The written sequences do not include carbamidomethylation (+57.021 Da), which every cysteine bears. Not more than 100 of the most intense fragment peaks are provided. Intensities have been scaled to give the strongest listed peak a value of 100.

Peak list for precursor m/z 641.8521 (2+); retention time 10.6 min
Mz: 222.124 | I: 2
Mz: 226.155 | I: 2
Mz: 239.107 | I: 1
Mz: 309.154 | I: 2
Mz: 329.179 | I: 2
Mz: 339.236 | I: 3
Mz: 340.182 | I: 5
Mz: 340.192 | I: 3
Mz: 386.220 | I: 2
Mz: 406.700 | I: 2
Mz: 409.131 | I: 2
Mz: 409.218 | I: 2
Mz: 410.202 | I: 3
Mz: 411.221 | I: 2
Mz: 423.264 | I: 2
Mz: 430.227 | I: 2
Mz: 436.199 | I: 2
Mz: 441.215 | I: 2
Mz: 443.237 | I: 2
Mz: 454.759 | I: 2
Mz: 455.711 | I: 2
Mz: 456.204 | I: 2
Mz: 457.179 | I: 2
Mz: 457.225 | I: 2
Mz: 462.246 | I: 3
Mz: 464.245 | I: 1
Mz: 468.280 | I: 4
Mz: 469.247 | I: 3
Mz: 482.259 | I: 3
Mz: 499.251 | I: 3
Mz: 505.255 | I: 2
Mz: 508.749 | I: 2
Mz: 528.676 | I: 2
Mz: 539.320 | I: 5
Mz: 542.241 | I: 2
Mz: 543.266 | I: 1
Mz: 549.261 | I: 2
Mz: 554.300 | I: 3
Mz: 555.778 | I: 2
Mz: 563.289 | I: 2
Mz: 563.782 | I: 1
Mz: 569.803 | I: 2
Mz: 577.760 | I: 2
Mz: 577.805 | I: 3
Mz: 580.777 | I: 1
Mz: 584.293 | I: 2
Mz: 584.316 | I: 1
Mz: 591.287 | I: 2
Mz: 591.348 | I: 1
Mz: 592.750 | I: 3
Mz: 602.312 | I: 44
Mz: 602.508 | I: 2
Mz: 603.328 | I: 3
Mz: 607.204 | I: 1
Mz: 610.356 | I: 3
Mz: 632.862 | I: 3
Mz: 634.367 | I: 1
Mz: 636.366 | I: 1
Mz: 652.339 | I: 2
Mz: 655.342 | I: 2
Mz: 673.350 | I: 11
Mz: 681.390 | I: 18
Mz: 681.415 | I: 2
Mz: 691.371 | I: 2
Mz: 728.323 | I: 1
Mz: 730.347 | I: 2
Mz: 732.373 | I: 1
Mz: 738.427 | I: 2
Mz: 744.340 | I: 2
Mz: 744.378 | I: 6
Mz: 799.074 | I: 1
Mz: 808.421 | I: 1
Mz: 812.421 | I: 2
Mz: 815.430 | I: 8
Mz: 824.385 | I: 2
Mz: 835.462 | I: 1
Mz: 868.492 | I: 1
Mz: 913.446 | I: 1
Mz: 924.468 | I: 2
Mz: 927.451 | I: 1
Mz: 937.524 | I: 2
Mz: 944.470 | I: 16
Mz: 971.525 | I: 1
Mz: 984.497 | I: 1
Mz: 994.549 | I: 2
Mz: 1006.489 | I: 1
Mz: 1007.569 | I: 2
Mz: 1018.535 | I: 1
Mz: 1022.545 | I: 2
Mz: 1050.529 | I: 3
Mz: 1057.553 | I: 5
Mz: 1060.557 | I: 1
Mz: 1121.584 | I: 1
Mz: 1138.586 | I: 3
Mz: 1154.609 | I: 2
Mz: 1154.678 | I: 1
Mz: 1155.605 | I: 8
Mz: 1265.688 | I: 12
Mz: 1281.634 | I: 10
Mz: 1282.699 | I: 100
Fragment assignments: 505.26 -> y5 | 602.31 -> y6 +P | 673.35 -> y7 +A | 744.38 -> y8 +A | 815.43 -> y9 +A | 944.47 -> y10 +E | 1057.55 -> y11 +L | 1154.61 -> y12 +P | 577.81 -> y12++ | 226.16 -> b2 +KP | 339.24 -> b3 +L | 468.28 -> b4 +E | 539.32 -> b5 +A | 610.36 -> b6 +A | 681.39 -> b7 +A | 835.46 -> b9 +PG | 1007.57 -> b11 +TA | 329.18 -> y3-H2O | 430.23 -> y4-H2O | 584.29 -> y6-H2O | 655.34 -> y7-H2O | 927.45 -> y10-NH3 | 1282.70 -> parent | 411.22 -> int PLEA | 456.20 -> int PGTAE | 482.26 -> int PLEAA
Peptide matches:
1. KPLEAAAPGTAEK 99%
Theoretical neutral mass: 1281.6929 Da
Precursor mass error: -2.5 ppm
Matched intensity: 60%
Bonds covered: 10 of 12
From protein: Serpin H1 (Serpinh1, P19324)
Residues: 22-34
Organism: Mus musculus
Observed mass: 1281.690 Da
Order taken from the database: T10-A11, E12-K13

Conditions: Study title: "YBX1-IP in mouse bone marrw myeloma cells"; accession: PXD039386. In terms of species, the sample is from Mus musculus. Experimental condition: material: bone marrow myeloma cells; treatment: immunoprecipitation with anti-YBX1 antibody; extract: YBX1 immunoprecipitate, in-gel trypsin digest. Protein digestion was performed with trypsin. Mass spectrometer: Q Exactive HF. Fragmentation method: CID.